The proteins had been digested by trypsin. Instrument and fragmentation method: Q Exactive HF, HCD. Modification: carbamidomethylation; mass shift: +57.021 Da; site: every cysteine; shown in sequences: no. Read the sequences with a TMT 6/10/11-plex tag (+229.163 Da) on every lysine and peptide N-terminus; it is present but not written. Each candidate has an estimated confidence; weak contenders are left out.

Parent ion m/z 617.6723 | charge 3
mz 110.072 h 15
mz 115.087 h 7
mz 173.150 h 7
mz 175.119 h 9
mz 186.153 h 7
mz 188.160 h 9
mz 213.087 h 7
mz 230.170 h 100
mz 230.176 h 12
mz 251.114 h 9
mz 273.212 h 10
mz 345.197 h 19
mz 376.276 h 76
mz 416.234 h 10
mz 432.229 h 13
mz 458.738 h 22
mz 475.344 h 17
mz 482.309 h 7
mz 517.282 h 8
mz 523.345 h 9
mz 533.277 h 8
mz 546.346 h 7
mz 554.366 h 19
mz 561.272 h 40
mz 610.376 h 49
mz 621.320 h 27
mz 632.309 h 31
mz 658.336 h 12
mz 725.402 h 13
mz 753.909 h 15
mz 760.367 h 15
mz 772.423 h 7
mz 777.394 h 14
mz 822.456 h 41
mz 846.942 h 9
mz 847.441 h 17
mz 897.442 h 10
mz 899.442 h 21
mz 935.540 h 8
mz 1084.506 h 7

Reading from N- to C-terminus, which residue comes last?
The residue is lysine (K).

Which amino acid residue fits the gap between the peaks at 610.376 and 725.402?
The gap comes to 115.026. The residue that fits is aspartate (D), residue mass 115.027.

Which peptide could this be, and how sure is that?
{"DSEAQRLPDSFK": "99%"}

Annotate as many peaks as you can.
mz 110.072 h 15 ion ?
mz 115.087 h 7 ion ?
mz 173.150 h 7 ion ?
mz 175.119 h 9 ion ?
mz 186.153 h 7 ion ?
mz 188.160 h 9 ion ?
mz 213.087 h 7 ion PD internal
mz 230.170 h 100 ion whole tag
mz 230.176 h 12 ion ?
mz 251.114 h 9 ion ?
mz 273.212 h 10 ion ?
mz 345.197 h 19 ion b1
mz 376.276 h 76 ion y1
mz 416.234 h 10 ion ?
mz 432.229 h 13 ion b2
mz 458.738 h 22 ion b6++
mz 475.344 h 17 ion ?
mz 482.309 h 7 ion ?
mz 517.282 h 8 ion ?
mz 523.345 h 9 ion y2
mz 533.277 h 8 ion a3
mz 546.346 h 7 ion ?
mz 554.366 h 19 ion ?
mz 561.272 h 40 ion b3
mz 610.376 h 49 ion y3
mz 621.320 h 27 ion b9++
mz 632.309 h 31 ion b4
mz 658.336 h 12 ion ?
mz 725.402 h 13 ion y4
mz 753.909 h 15 ion y11++
mz 760.367 h 15 ion b5
mz 772.423 h 7 ion ?
mz 777.394 h 14 ion ?
mz 822.456 h 41 ion y5
mz 846.942 h 9 ion ?
mz 847.441 h 17 ion ?
mz 897.442 h 10 ion ?
mz 899.442 h 21 ion b6-NH3
mz 935.540 h 8 ion y6
mz 1084.506 h 7 ion ?

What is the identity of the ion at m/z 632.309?
m/z 632.309 corresponds to b4, i.e. the first 4 residues (DSEA), charge 1+.

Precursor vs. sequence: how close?
Calc. m/z 617.6719, error +0.6 ppm.

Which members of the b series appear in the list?
b1, b2, b3, b4, b5, b6 and b9.

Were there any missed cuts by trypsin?
Yes: after R6 (1 in all).